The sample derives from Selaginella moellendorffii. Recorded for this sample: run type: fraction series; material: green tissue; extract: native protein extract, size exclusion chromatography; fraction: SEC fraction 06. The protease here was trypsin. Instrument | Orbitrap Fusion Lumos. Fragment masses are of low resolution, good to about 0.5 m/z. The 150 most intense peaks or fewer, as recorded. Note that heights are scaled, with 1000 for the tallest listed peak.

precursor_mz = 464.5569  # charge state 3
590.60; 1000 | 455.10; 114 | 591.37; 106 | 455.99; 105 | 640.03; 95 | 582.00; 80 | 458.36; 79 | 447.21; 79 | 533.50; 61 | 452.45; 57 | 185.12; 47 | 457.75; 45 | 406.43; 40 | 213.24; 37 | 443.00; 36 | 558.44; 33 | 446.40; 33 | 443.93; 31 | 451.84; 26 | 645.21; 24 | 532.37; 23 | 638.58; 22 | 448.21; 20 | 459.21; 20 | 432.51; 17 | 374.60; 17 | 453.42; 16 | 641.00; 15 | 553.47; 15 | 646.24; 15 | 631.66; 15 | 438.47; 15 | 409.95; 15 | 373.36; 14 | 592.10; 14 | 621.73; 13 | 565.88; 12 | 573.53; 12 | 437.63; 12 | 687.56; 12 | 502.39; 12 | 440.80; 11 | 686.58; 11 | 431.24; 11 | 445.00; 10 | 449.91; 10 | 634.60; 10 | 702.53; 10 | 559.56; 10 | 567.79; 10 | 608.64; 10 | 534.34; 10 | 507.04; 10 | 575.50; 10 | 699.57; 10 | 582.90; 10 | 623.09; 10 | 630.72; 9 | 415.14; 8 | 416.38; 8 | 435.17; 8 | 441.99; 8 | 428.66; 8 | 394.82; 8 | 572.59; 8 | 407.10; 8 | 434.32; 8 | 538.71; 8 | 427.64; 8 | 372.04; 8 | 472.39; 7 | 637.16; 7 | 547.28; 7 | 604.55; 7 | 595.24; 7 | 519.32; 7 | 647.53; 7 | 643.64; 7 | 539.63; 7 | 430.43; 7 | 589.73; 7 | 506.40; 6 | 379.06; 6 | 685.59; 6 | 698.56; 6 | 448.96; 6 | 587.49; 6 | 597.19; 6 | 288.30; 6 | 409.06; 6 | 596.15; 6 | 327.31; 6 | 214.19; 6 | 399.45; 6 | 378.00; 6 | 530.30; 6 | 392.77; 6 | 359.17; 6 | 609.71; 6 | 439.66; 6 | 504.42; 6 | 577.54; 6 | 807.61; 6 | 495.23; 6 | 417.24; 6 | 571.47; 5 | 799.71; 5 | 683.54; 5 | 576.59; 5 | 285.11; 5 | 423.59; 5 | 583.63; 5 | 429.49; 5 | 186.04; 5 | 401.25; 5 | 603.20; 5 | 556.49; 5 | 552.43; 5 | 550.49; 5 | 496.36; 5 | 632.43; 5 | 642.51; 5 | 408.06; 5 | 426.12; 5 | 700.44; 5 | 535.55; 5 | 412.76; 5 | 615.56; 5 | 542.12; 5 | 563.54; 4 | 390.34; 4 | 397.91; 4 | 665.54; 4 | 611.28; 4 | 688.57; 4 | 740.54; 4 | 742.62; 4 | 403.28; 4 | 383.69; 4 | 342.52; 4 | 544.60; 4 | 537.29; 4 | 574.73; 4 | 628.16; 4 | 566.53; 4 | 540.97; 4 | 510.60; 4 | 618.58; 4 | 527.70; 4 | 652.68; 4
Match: LVNYNHM(+15.99)MPTR
Confidence in the match: 0.50
Lower-ranked matches: LVNYNHMM(+15.99)PTR (confidence 0.35); something else (confidence 0.15)
Positional isomers that this scan does not fully resolve.
Protein's organism: Selaginella moellendorffii
Peaks accounted for (top candidate): 185.12 (a2), 213.24 (b2), 451.84 (y7^2), 533.50 (y8^2), 590.60 (y9^2), 640.03 (y10^2)